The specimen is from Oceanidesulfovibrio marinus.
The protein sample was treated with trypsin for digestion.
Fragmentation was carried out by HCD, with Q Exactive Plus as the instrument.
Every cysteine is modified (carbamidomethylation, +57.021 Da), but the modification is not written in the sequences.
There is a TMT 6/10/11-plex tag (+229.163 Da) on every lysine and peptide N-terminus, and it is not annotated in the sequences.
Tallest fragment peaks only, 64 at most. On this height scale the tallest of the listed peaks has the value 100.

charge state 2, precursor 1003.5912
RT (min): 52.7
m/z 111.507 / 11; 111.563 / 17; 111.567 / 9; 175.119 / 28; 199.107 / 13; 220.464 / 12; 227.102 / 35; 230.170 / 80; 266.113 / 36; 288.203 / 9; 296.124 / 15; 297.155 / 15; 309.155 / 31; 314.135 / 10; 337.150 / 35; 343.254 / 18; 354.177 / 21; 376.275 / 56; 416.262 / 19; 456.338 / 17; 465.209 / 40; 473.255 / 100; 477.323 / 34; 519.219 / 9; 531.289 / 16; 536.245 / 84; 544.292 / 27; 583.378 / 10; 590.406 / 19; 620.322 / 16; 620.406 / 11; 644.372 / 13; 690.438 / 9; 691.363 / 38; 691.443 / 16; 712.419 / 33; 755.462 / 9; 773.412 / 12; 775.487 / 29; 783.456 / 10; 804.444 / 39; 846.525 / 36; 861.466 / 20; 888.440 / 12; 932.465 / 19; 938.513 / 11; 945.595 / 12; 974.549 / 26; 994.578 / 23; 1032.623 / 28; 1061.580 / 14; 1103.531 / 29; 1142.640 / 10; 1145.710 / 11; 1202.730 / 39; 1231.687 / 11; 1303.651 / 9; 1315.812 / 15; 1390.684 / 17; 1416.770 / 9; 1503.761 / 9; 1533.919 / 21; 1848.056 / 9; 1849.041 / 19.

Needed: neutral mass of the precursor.
2005.168 Da, calculated as (m/z − 1.00728) × 2.

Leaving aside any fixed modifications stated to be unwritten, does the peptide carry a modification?
Negative.

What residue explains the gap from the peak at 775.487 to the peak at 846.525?
The two peaks differ by 71.038; this matches alanine (A), residue mass 71.037.

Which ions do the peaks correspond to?
473.255 b3, 230.170 whole tag, 376.275 y1, 1202.730 y10, 804.444 b6, 691.363 b5, 846.525 y6, 477.323 y2, 775.487 y5, 1032.623 y8, 544.292 b4, 974.549 b8, 994.578 precursor-H2O++, 1533.919 y13, 861.466 b7, 590.406 y3, 1315.812 y11, 1061.580 b9, 945.595 y7, 1231.687 b11, 1145.710 y9, 1142.640 b10-H2O, 1416.770 b13

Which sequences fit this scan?
GADAFLGLSVAGQLTK (prob. 99%)

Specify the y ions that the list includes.
y1, y2, y3, y5, y6, y7, y8, y9, y10, y11 and y13.

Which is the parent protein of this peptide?
Malate dehydrogenase (E8L03_13895, A0ABX6NIA6), residues 254 to 269; it is shared, with other genes numbering 1.

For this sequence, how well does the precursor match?
Compared with the calculated m/z (1003.5880), the error amounts to +3.2 ppm.